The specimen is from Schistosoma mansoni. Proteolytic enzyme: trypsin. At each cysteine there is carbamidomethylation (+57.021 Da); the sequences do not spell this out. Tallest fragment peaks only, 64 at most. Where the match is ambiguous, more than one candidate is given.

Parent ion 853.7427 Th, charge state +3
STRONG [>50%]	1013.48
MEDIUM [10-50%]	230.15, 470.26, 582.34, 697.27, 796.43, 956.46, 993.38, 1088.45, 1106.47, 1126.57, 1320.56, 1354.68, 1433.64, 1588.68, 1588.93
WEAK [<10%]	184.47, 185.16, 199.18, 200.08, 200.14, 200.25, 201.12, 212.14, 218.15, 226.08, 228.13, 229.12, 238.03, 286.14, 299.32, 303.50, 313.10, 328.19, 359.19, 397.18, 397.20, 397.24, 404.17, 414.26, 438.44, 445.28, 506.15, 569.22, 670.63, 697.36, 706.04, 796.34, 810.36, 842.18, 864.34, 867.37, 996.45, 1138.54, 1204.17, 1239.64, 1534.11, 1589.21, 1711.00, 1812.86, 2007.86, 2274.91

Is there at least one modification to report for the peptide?
None to report.

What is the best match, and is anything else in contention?
TKESCEEELVDLLGCVDHQVAK
Certainty: very high

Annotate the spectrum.
y2+ = 218.15, y4+ = 445.28, y5+ = 582.34, y6+ = 697.36, y7+ = 796.43, y8+ = 956.46, y9+ = 1013.48, y10+ = 1126.57, y11+ = 1239.64, y12+ = 1354.68, b2+ = 230.15, b3+ = 359.19, b7+ = 864.34, b8+ = 993.38, b9+ = 1106.47, b11+ = 1320.56, b12+ = 1433.64, y2-H2O+ = 200.14, y2-NH3+ = 201.12, y9-NH3+ = 996.45, b2-H2O+ = 212.14, b9-H2O+ = 1088.45, QV internal = 228.13, DL internal = 229.12, LVD internal = 328.19, ESCE internal = 506.15